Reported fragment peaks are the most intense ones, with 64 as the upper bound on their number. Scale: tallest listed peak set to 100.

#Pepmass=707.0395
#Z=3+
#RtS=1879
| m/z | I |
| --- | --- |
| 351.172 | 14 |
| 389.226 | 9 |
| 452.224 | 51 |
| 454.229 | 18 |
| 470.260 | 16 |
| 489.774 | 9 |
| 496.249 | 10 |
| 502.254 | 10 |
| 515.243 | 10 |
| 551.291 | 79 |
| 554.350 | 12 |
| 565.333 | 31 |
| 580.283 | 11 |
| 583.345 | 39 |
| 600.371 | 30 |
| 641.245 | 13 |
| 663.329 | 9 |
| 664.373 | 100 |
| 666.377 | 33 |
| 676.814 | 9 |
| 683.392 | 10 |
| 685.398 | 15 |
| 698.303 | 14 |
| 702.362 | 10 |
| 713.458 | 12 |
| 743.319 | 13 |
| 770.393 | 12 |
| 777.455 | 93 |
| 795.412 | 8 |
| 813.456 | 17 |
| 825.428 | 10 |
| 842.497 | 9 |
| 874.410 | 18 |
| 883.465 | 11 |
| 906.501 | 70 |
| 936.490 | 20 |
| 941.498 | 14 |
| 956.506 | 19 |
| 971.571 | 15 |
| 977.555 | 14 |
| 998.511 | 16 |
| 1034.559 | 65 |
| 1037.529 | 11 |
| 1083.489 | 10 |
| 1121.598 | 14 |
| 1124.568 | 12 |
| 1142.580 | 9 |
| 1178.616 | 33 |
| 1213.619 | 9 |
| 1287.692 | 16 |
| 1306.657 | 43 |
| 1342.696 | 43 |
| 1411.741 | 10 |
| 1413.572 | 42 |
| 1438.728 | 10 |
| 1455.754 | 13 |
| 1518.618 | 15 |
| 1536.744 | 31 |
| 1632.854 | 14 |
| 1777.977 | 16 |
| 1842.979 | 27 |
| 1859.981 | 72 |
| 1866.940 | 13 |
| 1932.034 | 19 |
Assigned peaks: y3 +GM[Oxidation]K at 351.172; y4 +T at 452.224; y5 +V at 551.291; y6 +L at 664.373; y7 +I at 777.455; y7^2 at 389.226; y8 +E at 906.501; y10 +GA at 1034.559; y11 +S at 1121.598; y12 +G at 1178.616; y13 +Q at 1306.657; y15 +TE at 1536.744; y16^2 +L at 825.428; y18 +PL at 1859.981; b5 at 470.260; b6 +L at 583.345; b9 +TEQ at 941.498; b10 +G at 998.511; b12 +SG at 1142.580; b13 +A at 1213.619; b15 +EI at 1455.754; y6-64 at 600.371; y7-64 at 713.458; y8-64 at 842.497; y18-17 at 1842.979; b6-18 at 565.333; b7-18 at 666.377; b8-18 at 795.412; b12-18 at 1124.568; b15-17 at 1438.728
What it could be:
- TSAPLLTEQGSGAEILVTGM[Oxidation]K (high)
Mods: oxidation on M20 | Formula: C90H155N23O33S | Calculated monoisotopic mass: 2118.0878 Da | Precursor error: +4.2 ppm | Matched intensity: 66% | Protein: ATP synthase subunit beta (AM587_10013144, W2GK80) | Protein positions: 136-156 | Measured neutral mass: 2118.097 Da | Cleavage: one end was not made by the enzyme

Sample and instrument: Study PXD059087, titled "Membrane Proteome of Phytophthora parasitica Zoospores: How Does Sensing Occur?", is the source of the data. Organism of origin: Phytophthora nicotianae. The sample: material: zoospore flagella membrane fraction; time: zoospore stage; medium: V8 liquid medium, then 2% water agar for 7 days, zoospores released in water; extract: membrane-enriched (Mem-PER), SDS-PAGE gel band in-gel tryptic digest. For digestion, trypsin was used. Acquisition was done on timsTOF Pro.